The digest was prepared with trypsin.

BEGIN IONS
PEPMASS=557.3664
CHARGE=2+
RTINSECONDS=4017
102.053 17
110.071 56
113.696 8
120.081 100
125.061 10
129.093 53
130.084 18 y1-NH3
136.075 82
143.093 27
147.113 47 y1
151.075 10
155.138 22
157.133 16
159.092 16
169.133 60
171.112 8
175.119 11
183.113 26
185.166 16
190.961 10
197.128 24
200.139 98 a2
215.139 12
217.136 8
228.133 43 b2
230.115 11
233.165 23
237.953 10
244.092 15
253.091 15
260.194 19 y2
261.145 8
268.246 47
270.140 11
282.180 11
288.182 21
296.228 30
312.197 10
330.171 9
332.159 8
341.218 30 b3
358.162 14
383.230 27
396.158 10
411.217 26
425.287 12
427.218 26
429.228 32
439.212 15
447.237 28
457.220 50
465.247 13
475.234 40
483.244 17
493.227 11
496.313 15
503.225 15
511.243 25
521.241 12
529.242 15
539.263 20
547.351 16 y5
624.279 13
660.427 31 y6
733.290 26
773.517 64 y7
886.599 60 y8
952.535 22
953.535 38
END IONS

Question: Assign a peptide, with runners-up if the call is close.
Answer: NLLLLSSIIK (very strong)